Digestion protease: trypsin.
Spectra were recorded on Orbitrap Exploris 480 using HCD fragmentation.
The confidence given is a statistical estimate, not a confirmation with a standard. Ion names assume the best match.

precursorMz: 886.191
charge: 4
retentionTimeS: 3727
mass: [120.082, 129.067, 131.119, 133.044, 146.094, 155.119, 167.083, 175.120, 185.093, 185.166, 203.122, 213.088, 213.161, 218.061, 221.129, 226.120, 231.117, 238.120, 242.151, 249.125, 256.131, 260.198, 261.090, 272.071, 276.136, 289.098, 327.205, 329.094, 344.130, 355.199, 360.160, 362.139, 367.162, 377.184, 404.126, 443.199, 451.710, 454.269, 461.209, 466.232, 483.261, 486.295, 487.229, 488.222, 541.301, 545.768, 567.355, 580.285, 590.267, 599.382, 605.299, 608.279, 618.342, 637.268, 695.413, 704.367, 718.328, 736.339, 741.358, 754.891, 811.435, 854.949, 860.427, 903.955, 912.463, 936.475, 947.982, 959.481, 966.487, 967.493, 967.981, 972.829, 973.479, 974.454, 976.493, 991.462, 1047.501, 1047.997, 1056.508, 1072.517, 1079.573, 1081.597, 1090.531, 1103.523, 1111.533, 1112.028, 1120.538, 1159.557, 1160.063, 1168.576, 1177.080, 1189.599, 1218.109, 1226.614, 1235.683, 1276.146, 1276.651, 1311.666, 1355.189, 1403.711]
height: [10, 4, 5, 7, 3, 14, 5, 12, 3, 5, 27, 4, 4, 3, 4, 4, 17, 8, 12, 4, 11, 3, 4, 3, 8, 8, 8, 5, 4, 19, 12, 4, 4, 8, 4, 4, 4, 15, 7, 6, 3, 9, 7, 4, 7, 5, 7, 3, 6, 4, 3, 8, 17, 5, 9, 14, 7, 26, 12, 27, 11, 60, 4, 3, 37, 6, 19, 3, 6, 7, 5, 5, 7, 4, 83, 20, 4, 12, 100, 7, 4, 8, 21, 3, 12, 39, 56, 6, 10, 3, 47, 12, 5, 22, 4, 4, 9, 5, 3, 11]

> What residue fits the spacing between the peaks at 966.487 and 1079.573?
A difference of 113.086 is observed; it matches leucine or isoleucine (L/I), residue mass 113.084.

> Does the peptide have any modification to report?
Yes, the peptide is modified: carbamidomethylation on C14 and carbamidomethylation on C26.

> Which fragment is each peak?
175.120  y1 +R
966.487  y8
1079.573  y9 +L
1235.683  y10 +R
618.342  y10^2
704.367  y12^2 +GD
754.891  y13^2 +T
811.435  y14^2 +L
854.949  y15^2 +S
912.463  y16^2 +D
947.982  y17^2 +A
976.493  y18^2 +G
1056.508  y19^2 +C(+57.02)
1120.538  y20^2 +Q
1177.080  y21^2 +L
1226.614  y22^2 +V
1276.146  y23^2 +V
1311.666  y24^2 +A
1355.189  y25^2 +S
1403.711  y26^2 +P
231.117  b2 +VM
360.160  b3 +E
461.209  b4 +T
608.279  b5 +F
736.339  b6 +Q
991.462  b9 +PSA
1090.531  b10 +V
1189.599  b11 +V
903.955  y16-NH3^2
967.493  y18-H2O^2
967.981  y18-NH3^2
1047.501  y19-H2O^2
1047.997  y19-NH3^2
1111.533  y20-H2O^2
1112.028  y20-NH3^2
1168.576  y21-NH3^2
1218.109  y22-NH3^2
443.199  b4-H2O
590.267  b5-H2O
718.328  b6-H2O
1072.517  b10-H2O
203.122  a2
580.285  a5
129.067  int. GA
167.083  int. PS-H2O
185.093  int. PS
185.166  int. VL-CO
213.161  int. VL
218.061  int. C(+57.02)G
221.129  int. TF-CO
226.120  int. QP
238.120  int. PSA-H2O
242.151  int. LQ
249.125  int. TF
256.131  int. PSA
261.090  int. ME
276.136  int. FQ
289.098  int. QC(+57.02)
344.130  int. MET-H2O
355.199  int. PSAV
362.139  int. MET
377.184  int. TFQ
404.126  int. C(+57.02)GAD
454.269  int. PSAVV
567.355  int. PSAVVL
120.082  F immonium
133.044  C(cam) immonium
1276.651  y23^2 13C

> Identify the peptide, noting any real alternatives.
VMETFQPSAVVLQC(+57.02)GADSLTGDRLGC(+57.02)FNLTVR (prob. 90%)

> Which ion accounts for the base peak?
m/z 1056.508 is due to y19^2, that is, the last 19 residues (CGADSLTGDRLGCFNLTVR), charge 2+.

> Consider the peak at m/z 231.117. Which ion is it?
The peak at m/z 231.117 comes from b2, that is, the first 2 residues (VM), charge 1+.

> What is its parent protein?
Histone deacetylase (LOC113496752, A0A7E5VU84), residues 249 to 280; number of other genes with the same peptide: 1.

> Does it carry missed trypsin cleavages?
No cut occurred after R23, so the count is 1.